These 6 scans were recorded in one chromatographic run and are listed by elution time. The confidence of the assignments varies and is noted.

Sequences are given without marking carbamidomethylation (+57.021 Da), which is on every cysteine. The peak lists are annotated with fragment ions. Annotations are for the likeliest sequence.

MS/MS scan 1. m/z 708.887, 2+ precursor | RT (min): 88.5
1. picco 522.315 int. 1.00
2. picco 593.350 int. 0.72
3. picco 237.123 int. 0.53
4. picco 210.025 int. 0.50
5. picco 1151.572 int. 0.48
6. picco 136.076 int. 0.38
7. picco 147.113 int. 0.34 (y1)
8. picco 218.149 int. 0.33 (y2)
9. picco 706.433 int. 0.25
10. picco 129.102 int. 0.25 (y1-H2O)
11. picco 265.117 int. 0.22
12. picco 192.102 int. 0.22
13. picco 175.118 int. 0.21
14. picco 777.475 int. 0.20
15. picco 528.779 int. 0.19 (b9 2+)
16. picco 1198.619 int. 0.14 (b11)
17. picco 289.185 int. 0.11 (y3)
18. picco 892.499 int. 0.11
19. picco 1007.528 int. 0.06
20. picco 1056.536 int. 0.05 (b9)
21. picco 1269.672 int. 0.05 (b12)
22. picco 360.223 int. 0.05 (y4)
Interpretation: VIREVMQAEAAAK via the M+1 peak
Confidence in the match: tentative
Alternative assignments: VIRDIMQAEAAAK via the M+1 peak (doubtful)
More than one sequence is compatible with the scan.
Precursor neutral mass: 1415.759 Da (M+1 peak)

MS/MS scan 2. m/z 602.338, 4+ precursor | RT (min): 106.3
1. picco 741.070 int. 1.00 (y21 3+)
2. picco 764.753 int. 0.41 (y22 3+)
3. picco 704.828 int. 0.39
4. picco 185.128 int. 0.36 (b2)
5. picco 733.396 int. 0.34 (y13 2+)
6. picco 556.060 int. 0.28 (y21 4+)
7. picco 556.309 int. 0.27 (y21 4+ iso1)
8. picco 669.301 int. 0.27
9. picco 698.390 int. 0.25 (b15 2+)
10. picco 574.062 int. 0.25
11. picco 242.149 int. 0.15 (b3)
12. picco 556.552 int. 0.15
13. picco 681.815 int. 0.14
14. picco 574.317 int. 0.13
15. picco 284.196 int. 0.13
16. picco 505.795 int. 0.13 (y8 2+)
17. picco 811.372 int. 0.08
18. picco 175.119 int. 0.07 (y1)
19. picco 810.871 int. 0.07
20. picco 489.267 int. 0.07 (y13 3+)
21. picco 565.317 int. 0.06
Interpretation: LAGAGETIKVPSVGDRPPRELSR via the M+1 peak
Confidence in the match: fairly confident
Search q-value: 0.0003
Precursor neutral mass: 2405.323 Da (M+1 peak)
Residues whose order the peaks leave open: A4-V10, P11-D15, R16-S22

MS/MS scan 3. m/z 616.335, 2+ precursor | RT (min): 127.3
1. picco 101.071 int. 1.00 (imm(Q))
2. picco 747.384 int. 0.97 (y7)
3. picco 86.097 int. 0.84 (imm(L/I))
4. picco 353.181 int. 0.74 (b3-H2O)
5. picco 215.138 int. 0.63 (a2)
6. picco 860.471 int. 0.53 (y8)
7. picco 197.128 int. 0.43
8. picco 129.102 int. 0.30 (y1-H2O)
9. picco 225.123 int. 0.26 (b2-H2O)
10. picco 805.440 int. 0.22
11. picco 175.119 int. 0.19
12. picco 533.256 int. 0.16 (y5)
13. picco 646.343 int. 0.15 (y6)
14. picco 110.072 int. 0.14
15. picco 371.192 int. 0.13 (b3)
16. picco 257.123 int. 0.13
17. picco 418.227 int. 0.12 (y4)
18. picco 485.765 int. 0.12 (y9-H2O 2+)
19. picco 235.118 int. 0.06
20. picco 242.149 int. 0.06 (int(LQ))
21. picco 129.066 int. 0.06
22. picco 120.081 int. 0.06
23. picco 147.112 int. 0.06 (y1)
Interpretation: ELQITLDAAEK via the M+1 peak
Confidence in the match: confident
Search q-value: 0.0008
Precursor neutral mass: 1230.655 Da (M+1 peak)
Residues whose order the peaks leave open: E1-Q3, A8-E10

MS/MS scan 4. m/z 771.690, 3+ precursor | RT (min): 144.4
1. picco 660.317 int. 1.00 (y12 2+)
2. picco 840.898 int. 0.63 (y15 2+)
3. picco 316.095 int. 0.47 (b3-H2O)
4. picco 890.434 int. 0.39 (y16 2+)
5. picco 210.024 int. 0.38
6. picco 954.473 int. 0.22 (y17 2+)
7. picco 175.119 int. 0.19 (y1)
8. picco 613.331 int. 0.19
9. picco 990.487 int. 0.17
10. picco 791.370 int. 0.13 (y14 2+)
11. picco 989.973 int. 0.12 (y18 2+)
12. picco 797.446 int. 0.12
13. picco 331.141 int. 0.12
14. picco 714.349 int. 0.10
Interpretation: EGM[Oxidation]AQVVFDPDRAETFAAADR via the M+1 peak
Confidence in the match: fairly confident
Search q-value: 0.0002
Precursor neutral mass: 2312.048 Da (M+1 peak)
Residues whose order the peaks leave open: E1-M3, F8-D9, P10-D20

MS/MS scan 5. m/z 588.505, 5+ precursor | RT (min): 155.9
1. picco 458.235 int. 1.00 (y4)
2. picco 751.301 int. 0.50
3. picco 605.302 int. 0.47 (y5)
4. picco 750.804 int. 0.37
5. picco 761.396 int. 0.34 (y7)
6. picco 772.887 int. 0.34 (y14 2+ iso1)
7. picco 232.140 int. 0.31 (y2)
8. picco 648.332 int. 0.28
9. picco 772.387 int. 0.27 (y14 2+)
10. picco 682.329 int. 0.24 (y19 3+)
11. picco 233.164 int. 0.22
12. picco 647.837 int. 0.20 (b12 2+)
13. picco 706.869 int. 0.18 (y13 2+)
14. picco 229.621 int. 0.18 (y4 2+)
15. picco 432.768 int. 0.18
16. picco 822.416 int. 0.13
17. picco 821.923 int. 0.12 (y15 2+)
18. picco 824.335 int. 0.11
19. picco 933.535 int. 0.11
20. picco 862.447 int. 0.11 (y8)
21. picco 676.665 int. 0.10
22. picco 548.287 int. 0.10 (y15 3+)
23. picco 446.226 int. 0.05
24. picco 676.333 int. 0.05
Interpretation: IKHTLEGLSDAEVMDKLGHTGVFPEGR via the M+2 peak
Confidence in the match: fairly confident
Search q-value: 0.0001
Precursor neutral mass: 2937.489 Da (M+2 peak)
Residues whose order the peaks leave open: I1-L8, S9-E12, D15-H19, G21-V22, P24-E25, G26-R27

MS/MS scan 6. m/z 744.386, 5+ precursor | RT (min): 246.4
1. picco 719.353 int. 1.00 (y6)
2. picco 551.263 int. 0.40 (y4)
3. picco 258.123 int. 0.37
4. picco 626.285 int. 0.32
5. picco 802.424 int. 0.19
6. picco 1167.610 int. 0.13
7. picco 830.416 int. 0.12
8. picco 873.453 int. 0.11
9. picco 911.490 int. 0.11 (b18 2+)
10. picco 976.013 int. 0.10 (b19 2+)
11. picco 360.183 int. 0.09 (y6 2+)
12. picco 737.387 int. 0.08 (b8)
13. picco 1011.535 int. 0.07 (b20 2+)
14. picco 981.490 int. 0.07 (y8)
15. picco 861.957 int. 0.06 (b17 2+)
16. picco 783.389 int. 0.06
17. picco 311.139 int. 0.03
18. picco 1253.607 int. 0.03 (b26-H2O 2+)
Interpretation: GGTTHLGLPVFNTVKEAVEATGADASVIYVPAPFCK via the M+1 peak
Confidence in the match: tentative
Precursor neutral mass: 3716.894 Da (M+1 peak)

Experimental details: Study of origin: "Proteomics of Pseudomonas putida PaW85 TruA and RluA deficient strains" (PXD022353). The sample was obtained from Pseudomonas putida KT2440. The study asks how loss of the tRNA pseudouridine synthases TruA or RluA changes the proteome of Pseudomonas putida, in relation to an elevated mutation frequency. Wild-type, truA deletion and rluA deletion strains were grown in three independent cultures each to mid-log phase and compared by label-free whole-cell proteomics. Recorded for this sample: strain: PaW85 (KT2440 isogenic); material: whole cells; genotype: wild type; medium: M9 glucose + casamino acids; time: mid-log phase. Proteins were digested with trypsin. Measured on LTQ Orbitrap XL.